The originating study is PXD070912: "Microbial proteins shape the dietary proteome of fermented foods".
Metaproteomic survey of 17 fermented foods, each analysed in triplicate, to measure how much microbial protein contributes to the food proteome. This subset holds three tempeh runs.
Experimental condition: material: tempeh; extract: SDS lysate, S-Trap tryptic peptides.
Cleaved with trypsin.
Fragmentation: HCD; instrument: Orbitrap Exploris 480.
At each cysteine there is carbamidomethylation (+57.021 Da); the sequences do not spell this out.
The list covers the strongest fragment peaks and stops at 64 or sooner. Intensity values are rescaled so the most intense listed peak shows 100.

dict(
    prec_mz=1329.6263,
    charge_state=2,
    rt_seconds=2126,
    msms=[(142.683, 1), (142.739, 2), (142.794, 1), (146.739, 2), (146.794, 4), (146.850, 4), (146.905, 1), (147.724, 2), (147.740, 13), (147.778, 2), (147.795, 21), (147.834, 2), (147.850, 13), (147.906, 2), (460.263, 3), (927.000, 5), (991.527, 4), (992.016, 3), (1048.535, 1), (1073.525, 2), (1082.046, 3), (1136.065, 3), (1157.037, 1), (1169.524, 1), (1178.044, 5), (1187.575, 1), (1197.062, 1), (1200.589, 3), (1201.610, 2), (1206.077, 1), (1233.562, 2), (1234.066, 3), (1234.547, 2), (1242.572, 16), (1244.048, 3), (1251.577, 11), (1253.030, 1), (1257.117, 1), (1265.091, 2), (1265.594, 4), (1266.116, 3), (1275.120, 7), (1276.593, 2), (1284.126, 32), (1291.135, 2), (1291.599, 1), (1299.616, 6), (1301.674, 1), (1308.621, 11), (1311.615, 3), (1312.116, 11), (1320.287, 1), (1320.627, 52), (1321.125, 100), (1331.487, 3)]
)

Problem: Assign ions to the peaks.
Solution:
m/z 460.263: y3+
m/z 927.000: y15++
m/z 991.527: y16++
m/z 1048.535: y8+
m/z 1136.065: y18++
m/z 1169.524: b19-NH3++
m/z 1178.044: b19++
m/z 1200.589: y19++
m/z 1233.562: b20-H2O++
m/z 1234.066: b20-NH3++
m/z 1242.572: b20++
m/z 1265.091: y20++
m/z 1265.594: y20++ isotope
m/z 1301.674: y10+
m/z 1320.627: parent-H2O++
m/z 1321.125: parent-NH3++

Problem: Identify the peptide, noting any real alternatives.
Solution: EEECEEGQIPRPRPQHPERER - 0.99

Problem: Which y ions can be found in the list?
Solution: y3, y8, y10, y15, y16, y18, y19 and y20.

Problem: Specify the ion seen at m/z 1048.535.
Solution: The annotation at m/z 1048.535 is y8+, which stands for the last 8 residues (PQHPERER), charge 1+.

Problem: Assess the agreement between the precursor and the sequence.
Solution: Referenced to the computed m/z of 1329.6255, the error is +0.6 ppm.